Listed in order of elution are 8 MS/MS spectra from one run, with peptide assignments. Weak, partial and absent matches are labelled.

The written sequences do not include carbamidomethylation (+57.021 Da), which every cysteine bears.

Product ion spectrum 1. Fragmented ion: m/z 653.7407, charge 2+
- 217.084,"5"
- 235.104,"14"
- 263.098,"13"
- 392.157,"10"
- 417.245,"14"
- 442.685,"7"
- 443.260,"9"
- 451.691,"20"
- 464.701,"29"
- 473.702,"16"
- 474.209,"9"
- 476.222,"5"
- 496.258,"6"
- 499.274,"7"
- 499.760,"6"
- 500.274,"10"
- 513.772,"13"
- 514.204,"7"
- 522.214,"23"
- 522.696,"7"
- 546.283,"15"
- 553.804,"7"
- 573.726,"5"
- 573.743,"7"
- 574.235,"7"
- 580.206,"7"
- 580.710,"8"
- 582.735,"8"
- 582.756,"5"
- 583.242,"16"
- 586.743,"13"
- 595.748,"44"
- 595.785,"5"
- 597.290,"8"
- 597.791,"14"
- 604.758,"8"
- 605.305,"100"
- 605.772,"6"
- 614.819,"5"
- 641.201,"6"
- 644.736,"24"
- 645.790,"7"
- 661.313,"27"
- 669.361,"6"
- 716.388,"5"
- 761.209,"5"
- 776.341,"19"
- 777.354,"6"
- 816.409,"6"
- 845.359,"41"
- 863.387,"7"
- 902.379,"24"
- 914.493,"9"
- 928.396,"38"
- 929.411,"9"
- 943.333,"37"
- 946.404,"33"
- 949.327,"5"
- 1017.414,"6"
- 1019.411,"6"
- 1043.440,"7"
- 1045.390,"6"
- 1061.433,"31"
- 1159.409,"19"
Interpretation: FDTS[+79.9663]DDEELR
Match confidence: 99%
Modifications: phosphorylation on S4; Source protein: Fasciculation and elongation protein zeta-2 (FEZ2, Q9UHY8); Location: 132-141
Interpreted peaks:
a(2) 235.10
b(2) 263.10
y(3) 417.25
y(8)-H3PO4^2 473.70
y(8)^2 522.70
y(4) 546.28
y(9)^2 580.21
y(9)^2 isotope 580.71
p-H3PO4^2 604.76
p-H2O^2 644.74
y(5) 661.31
b(6) 761.21
y(6) 776.34
y(7)-H3PO4 845.36
y(7) 943.33
y(8)-H3PO4 946.40
y(9)-H3PO4 1061.43
y(9) 1159.41

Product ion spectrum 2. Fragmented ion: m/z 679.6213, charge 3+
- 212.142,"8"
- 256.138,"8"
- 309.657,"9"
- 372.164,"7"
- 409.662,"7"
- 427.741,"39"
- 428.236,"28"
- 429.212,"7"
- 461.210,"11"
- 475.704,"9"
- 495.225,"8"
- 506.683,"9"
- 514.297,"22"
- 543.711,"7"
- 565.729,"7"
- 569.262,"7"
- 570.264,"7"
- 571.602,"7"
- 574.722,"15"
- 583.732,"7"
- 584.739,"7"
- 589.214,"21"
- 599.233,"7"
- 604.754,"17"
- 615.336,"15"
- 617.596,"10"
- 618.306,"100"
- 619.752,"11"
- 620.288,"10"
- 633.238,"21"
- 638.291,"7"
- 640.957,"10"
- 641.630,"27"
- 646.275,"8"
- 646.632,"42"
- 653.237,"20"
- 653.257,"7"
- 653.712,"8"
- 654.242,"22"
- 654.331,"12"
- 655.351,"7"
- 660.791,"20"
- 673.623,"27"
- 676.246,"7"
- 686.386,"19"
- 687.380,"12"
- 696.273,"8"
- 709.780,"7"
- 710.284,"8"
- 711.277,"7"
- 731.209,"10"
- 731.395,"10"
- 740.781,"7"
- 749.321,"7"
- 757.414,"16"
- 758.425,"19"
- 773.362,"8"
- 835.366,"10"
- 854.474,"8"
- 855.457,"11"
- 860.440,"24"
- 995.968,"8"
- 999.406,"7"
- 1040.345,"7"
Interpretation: SFHHEES[+79.9663]LEELPETSGK as its M+1 isotope
Match confidence: 55%
Competing matches: S[+79.9663]FHHEESLEELPETSGK as its M+1 isotope 10%
The peaks do not settle the modification site.
Interpreted peaks for the first candidate:
y(6)^2 309.66
b(3) 372.16
y(6) 618.31
p-H3PO4^3 646.63
b(10)^2 653.24
b(11)-H3PO4^2 660.79
p-NH3^3 673.62
b(11)^2 709.78
b(11)^2 isotope 710.28
y(7) 731.40
y(8) 860.44

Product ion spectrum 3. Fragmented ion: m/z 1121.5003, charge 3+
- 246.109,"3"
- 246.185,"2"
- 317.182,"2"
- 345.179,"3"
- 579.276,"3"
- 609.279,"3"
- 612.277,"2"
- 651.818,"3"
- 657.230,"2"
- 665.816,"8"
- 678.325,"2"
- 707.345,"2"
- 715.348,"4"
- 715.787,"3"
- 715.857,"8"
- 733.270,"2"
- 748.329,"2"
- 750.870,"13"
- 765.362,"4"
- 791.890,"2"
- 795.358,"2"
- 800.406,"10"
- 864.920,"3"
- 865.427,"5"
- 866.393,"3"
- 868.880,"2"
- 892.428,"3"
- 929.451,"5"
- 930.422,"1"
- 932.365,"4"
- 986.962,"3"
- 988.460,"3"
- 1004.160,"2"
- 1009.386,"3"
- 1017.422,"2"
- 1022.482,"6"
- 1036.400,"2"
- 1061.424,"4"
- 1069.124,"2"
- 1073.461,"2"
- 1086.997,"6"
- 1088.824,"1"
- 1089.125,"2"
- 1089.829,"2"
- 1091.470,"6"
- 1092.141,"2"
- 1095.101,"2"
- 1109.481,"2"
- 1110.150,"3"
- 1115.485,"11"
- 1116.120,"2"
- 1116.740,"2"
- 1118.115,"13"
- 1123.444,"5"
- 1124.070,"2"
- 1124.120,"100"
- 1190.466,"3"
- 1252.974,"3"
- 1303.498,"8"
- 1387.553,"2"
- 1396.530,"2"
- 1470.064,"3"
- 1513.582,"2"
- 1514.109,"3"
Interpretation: not identified

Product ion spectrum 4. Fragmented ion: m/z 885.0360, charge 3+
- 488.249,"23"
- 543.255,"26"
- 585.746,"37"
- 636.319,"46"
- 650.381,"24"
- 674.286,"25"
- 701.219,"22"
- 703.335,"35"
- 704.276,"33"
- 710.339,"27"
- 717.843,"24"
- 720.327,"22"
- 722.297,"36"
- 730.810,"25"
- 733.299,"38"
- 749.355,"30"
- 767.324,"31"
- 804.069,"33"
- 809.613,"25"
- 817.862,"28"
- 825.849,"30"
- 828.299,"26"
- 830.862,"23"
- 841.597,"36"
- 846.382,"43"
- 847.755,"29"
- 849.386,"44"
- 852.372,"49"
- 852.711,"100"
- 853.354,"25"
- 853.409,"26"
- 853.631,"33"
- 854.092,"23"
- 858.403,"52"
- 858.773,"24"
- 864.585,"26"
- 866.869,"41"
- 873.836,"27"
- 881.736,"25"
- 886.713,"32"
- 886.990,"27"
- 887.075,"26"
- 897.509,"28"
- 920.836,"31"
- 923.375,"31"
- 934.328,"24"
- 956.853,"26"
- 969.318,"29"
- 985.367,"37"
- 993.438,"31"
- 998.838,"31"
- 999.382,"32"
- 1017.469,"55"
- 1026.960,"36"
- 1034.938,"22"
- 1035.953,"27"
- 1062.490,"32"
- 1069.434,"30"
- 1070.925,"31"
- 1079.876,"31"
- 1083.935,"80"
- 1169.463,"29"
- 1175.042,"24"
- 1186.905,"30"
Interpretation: no reliable match

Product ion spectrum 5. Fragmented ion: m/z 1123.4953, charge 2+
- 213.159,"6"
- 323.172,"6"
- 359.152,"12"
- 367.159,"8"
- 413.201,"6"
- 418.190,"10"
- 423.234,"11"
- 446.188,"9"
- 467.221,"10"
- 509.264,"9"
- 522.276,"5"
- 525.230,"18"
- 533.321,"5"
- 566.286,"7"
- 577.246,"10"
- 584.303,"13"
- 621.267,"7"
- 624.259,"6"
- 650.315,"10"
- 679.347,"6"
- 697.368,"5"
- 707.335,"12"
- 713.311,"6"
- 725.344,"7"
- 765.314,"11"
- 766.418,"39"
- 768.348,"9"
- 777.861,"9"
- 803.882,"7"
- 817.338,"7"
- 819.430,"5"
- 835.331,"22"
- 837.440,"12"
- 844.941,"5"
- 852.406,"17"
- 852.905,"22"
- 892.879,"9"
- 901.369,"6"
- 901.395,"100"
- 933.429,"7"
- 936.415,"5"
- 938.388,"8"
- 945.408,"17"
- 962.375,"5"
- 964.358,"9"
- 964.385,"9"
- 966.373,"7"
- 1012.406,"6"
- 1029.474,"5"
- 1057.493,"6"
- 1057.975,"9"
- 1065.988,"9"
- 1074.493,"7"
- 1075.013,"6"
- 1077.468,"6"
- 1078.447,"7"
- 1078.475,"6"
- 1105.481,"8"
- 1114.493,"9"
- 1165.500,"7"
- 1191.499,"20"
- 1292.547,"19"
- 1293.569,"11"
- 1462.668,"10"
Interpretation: QLSSS[+79.9663]VTGLTNIEEENCQR as its M+1 isotope
Match confidence: 35%
Competing matches: QLSS[+79.9663]SVTGLTNIEEENCQR as its M+1 isotope 30%; QLS[+79.9663]SSVTGLTNIEEENCQR as its M+1 isotope 15%; QLSSSVT[+79.9663]GLTNIEEENCQR as its M+1 isotope 10%
The peaks do not settle the modification site.
Source protein: Ras GTPase-activating-like protein IQGAP1 (IQGAP1, P46940); Location: 478-496
Interpreted peaks for the first candidate:
y(3)-NH3 446.19
y(4) 577.25
b(6)-H3PO4 584.30
b(7)-H2O 765.31
y(6)-H2O 817.34
y(6) 835.33
b(9)-NH3 936.42
y(7) 964.39
y(8) 1077.47
y(8) isotope 1078.48
p-NH3^2 1114.49
y(9) 1191.50
y(10) 1292.55
y(12) 1462.67

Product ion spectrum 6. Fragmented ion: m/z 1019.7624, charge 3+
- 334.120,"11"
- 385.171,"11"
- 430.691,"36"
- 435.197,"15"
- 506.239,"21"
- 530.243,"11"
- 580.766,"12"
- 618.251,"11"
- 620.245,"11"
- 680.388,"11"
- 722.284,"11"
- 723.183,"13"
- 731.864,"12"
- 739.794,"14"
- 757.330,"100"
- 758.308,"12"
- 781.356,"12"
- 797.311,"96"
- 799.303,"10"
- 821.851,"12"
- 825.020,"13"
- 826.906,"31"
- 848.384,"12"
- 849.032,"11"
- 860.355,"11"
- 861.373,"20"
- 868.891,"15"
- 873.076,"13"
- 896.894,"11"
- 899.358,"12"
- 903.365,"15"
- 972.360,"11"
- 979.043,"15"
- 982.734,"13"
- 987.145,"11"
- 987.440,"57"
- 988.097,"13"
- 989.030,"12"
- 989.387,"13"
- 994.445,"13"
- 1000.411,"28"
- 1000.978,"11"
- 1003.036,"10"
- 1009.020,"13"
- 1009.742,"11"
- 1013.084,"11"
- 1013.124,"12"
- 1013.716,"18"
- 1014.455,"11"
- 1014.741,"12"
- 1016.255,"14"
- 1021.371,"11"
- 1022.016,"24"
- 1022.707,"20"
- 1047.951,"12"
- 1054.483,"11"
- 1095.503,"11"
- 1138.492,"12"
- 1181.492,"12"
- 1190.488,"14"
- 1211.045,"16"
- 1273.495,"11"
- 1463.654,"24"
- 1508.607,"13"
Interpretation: YSLADQTSGDQSPLPPCT[+79.9663]PTPPCAEMR as its M+1 isotope
Match confidence: 30%
Competing matches: YSLADQTSGDQSPLPPCTPT[+79.9663]PPCAEMR as its M+1 isotope 25%
The peaks do not settle the modification site.
Interpreted peaks for the first candidate:
y(7)^2 430.69
y(3) 435.20
y(4) 506.24
y(10)^2 620.25
y(13)^2 797.31
b(8)-H2O 848.38
y(16)-H3PO4^2 896.89
y(21)-NH3^2 1181.49
b(14) 1463.65

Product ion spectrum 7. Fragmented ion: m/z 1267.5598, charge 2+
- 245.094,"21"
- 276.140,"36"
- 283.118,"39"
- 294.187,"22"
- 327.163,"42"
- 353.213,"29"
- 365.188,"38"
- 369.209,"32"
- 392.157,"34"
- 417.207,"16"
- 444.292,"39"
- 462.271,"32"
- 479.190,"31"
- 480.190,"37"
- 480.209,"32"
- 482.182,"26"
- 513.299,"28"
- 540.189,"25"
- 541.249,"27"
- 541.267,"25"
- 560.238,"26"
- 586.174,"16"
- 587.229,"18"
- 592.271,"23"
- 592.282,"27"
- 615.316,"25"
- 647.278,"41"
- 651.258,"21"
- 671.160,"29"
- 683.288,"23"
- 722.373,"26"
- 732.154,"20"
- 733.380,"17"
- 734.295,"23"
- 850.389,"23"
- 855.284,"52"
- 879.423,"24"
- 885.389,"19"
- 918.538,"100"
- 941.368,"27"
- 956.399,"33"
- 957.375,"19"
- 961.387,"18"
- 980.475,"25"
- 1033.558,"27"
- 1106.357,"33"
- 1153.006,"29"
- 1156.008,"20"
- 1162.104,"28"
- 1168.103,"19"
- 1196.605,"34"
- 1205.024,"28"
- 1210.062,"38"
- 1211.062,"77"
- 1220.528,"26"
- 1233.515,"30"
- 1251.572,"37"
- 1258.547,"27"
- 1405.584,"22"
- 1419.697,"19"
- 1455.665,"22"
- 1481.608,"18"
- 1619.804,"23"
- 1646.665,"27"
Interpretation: SPM[+15.9949]FPALGEASS[+79.9663]DDDLFQSAKPK
Match confidence: 20%
Competing matches: S[+79.9663]PM[+15.9949]FPALGEASSDDDLFQSAKPK 20%; SPM[+15.9949]FPALGEAS[+79.9663]SDDDLFQSAKPK 5%
The peaks do not settle the modification site.
Interpreted peaks for the first candidate:
b(4) 479.19
y(5)-NH3 513.30
b(6) 647.28
y(8) 918.54
y(9) 1033.56
p-H2O^2 1258.55
y(13)-H3PO4 1419.70

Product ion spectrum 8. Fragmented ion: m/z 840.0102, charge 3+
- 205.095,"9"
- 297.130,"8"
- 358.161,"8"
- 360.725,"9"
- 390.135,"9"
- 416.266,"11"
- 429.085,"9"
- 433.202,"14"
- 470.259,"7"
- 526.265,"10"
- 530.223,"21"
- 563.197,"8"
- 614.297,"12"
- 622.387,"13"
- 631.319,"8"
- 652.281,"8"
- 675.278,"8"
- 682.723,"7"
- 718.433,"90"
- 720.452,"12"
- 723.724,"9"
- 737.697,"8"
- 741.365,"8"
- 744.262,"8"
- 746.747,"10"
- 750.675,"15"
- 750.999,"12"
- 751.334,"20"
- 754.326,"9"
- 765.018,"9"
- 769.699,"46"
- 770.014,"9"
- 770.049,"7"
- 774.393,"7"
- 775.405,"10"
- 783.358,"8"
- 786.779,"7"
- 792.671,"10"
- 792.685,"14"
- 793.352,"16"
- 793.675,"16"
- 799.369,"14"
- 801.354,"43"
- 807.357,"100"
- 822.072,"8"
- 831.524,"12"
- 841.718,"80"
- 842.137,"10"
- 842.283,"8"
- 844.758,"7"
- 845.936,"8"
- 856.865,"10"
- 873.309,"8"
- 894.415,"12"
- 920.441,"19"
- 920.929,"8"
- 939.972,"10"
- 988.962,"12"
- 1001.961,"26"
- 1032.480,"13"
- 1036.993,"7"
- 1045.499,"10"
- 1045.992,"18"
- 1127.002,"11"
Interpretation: S[+79.9663]TCSYYEDEDEEVLPVLRPH
Match confidence: 70%
Competing matches: ST[+79.9663]CSYYEDEDEEVLPVLRPH 10%
The peaks do not settle the modification site.
Source protein: Nuclear receptor coactivator 7 (NCOA7, Q8NI08); Location: 760-779
Interpreted peaks for the first candidate:
internal EEV 358.16
y(7)^2 416.27
b(3) 429.09
y(6) 718.43
b(6)-H3PO4 744.26
y(18)^3 750.68
y(13)^2 774.39
p-H3PO4^3 807.36
y(7) 831.52
b(7)-H3PO4 873.31
y(15)^2 920.44
y(16)^2 1001.96
y(17)-NH3^2 1036.99
y(17)^2 1045.50
y(17)^2 isotope 1045.99

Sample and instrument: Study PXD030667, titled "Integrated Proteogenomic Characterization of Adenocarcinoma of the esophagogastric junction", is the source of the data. Species sampled: Homo sapiens. Protein cleavage by trypsin. Spectrometer: autoflex.